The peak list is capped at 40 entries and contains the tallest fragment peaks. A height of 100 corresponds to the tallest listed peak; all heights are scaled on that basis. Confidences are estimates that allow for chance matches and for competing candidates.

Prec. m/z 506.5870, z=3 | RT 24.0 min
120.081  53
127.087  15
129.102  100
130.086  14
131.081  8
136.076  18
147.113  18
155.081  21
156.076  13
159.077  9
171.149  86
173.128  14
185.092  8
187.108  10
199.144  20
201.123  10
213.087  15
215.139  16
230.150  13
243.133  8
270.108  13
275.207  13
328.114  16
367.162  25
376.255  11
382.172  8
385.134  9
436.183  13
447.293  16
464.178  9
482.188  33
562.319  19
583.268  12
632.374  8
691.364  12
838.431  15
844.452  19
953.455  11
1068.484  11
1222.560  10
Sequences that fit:
#1 VVPGPDDFEDATKK (confidence 0.99)
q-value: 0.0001; Precursor neutral mass: 1516.739 Da; Peptide ends: one end was not made by the enzyme
Labelled peaks:
147.113,y1
275.207,y2
376.255,y3
447.293,y4
562.319,y5
691.364,y6
838.431,y7
953.455,y8
1068.484,y9
583.268,y10^2
1222.560,y11
199.144,b2
129.102,y1-H2O
130.086,y1-NH3
171.149,a2
127.087,PG-CO internal
155.081,PG internal
185.092,PD-CO internal
213.087,PD internal
230.150,TK internal
270.108,GPD internal
328.114,PDD internal
367.162,PGPD internal
385.134,GPDD internal
482.188,PGPDD internal
120.081,immonium F

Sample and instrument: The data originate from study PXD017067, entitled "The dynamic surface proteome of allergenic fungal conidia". Recorded for this sample: organism: Alternaria alternata; material: resting conidia. Enzyme used for proteolysis: trypsin. The instrument was Q Exactive.